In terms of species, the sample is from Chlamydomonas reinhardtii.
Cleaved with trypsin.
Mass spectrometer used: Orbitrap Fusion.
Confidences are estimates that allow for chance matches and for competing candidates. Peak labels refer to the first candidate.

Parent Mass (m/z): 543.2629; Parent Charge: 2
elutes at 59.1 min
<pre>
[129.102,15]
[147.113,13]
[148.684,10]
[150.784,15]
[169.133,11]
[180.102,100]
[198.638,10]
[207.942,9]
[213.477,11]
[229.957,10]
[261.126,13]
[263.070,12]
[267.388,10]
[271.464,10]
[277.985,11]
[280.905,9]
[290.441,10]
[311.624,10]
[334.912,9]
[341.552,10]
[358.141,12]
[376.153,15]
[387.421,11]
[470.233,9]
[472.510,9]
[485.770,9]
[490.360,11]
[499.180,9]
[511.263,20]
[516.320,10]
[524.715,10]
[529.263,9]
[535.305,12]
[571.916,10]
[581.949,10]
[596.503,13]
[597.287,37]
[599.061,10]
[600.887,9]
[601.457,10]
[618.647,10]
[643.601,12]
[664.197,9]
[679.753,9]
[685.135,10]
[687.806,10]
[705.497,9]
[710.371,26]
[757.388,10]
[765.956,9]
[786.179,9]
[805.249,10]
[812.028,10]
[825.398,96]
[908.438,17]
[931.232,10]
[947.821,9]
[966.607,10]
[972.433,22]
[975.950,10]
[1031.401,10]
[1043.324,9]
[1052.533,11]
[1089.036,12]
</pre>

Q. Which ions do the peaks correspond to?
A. 147.113 y1 +K | 597.287 y5 | 710.371 y6 +I | 825.398 y7 +D | 972.433 y8 +M[Oxidation] | 261.126 b2 +IM[Oxidation] | 376.153 b3 +D | 129.102 y1-18 | 908.438 y8-64 | 358.141 b3-18 | 511.263 p-64^2

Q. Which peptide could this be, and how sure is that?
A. {"IM[Oxidation]DISSFEK": "99%"}

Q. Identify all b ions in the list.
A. b2 and b3.